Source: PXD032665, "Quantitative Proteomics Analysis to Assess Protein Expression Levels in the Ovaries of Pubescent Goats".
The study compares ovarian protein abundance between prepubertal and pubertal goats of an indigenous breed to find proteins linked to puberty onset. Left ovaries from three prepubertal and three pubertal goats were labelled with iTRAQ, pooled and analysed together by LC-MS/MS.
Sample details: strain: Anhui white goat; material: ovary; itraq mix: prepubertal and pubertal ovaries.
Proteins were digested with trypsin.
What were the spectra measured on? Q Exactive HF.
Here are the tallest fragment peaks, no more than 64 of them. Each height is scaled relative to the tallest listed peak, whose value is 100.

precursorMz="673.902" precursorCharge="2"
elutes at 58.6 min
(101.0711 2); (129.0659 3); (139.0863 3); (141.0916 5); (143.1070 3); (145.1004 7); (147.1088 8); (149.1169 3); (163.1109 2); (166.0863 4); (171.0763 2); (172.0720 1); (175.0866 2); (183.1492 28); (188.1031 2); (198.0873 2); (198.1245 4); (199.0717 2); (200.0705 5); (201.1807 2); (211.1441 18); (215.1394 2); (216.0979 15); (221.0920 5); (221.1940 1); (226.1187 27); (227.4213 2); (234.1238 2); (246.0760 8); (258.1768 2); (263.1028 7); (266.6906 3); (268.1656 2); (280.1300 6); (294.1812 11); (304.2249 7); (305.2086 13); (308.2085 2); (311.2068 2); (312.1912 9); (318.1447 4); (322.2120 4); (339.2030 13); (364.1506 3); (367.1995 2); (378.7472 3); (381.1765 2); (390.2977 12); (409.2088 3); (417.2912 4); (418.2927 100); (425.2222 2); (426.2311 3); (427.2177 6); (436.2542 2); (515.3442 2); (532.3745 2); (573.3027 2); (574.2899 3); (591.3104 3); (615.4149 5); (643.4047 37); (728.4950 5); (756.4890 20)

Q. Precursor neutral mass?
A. The neutral mass is 1345.789 Da, from (m/z − 1.00728) × 2.

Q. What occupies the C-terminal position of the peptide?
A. F = phenylalanine.

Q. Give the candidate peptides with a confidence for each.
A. {"[iTRAQ8plex]-LPQLPITNF": "very high, 99%"}

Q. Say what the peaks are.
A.
ion	m/z
imm Q	101.0711
y1	166.0863
int. LP-CO	183.1492
int. TN-CO	188.1031
int. TN-H2O	198.0873
int. PQ-CO	198.1245
int. LP	211.1441
int. IT	215.1394
int. TN	216.0979
int. PQ	226.1187
y2-NH3	263.1028
y2	280.1300
int. PIT-H2O	294.1812
intact tag	305.2086
int. PIT	312.1912
int. PQL	339.2030
y3-NH3	364.1506
y3	381.1765
a1	390.2977
b1	418.2927
int. PITN	426.2311
int. PQLP	436.2542
b2	515.3442
y5-H2O	573.3027
y5-NH3	574.2899
y5	591.3104
a3	615.4149
b3	643.4047
a4	728.4950
b4	756.4890

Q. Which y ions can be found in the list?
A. y1, y2, y3 and y5.

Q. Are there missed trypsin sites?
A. No.

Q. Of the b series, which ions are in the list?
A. b1, b2, b3 and b4.